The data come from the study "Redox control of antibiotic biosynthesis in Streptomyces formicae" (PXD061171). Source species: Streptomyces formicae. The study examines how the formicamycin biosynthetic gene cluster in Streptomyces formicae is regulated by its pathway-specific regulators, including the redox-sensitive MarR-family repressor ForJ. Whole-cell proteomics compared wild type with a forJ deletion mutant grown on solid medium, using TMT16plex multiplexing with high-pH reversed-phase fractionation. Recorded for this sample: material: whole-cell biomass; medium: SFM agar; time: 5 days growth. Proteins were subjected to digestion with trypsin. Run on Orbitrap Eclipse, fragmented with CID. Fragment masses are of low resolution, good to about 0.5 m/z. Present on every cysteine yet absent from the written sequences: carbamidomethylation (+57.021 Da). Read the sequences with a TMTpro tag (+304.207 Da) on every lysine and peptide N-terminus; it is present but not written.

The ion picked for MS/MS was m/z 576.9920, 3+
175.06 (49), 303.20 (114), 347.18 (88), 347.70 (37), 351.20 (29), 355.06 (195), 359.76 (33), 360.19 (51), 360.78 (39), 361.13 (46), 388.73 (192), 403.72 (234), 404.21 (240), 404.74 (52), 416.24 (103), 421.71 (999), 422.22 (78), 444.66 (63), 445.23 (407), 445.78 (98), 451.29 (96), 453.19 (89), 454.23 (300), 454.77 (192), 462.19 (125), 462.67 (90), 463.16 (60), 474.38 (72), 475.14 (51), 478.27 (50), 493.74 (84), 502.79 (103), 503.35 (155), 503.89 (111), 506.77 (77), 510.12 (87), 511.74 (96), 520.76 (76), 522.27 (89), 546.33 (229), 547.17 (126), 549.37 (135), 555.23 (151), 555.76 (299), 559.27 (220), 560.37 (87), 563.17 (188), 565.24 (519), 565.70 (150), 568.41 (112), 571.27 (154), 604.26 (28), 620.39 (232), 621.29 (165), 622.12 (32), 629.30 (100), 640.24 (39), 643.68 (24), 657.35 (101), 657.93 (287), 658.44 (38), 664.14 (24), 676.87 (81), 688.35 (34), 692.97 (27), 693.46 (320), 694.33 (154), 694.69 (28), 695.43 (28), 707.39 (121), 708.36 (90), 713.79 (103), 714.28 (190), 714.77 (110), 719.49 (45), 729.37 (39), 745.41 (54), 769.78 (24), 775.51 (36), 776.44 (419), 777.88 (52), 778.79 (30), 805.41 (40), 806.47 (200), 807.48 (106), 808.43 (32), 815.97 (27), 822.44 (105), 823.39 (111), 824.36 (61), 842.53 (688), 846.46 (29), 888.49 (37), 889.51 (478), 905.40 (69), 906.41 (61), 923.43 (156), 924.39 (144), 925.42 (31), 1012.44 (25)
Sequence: AVAFLTDSGFLQR - 99%
Mass error: +0.6 ppm
Observed mass: 1727.954 Da
Marked peaks:
- 175.06: y1
- 303.20: y2
- 416.24: y3
- 445.23: b6-H2O^2+
- 454.23: b6^2+
- 462.19: y8^2+
- 502.79: b7-H2O^2+
- 511.74: b7^2+
- 546.33: b3 or y4-NH3
- 555.76: b8^2+
- 563.17: y4
- 571.27: precursor-H2O^3+
- 620.39: y5
- 657.35: b10^2+
- 693.46: b4
- 694.33: b4 isotope
- 707.39: y6
- 713.79: b11^2+
- 777.88: b12^2+
- 806.47: b5
- 807.48: b5 isotope
- 822.44: y7
- 889.51: b6-H2O
- 905.40: y8-H2O
- 923.43: y8